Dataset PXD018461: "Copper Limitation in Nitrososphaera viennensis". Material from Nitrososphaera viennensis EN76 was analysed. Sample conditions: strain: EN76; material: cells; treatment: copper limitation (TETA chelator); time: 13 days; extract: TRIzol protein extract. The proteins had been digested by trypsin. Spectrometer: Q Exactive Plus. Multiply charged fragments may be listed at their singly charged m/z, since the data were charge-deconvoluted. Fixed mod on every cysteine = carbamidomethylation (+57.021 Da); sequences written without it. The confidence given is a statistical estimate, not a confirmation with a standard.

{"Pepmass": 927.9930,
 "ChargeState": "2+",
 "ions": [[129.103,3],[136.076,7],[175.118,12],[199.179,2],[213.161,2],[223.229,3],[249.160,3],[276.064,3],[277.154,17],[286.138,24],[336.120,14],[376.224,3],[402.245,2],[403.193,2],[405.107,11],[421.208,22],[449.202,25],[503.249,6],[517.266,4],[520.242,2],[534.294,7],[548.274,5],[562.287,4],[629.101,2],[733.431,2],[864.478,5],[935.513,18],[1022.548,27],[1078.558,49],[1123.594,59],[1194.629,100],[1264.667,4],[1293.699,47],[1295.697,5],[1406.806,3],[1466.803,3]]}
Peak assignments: 1194.629: y11+, 1123.594: y10+, 1293.699: y12+, 1022.548: y9+, 449.202: b4+, 286.138: b3+, 421.208: a4+, 935.513: y8+, 277.154: YL internal, 336.120: GDY internal, 175.118: y1+, 136.076: Y immonium, 534.294: a5+, 864.478: y7+, 562.287: b5+, 249.160: YL-CO internal, 376.224: YLV internal, 733.431: y6+, 213.161: LV internal
Peptide call: IGDYLVATSAMNFLAIR [99%]
Elemental formula: C84H135N21O24S; Monoisotopic mass: 1853.9710 Da; Error: +0.3 ppm; Intensity explained: 79%; Backbone bonds with an ion: 10 of 16; From protein: Zinc-ribbon domain-containing protein (NVIE_022600, A0A060HTV1); Location: 50-66; Organism: Nitrososphaera viennensis; Precursor neutral mass: 1853.971 Da; Residues whose order the peaks leave open: I1-D3, N12-I16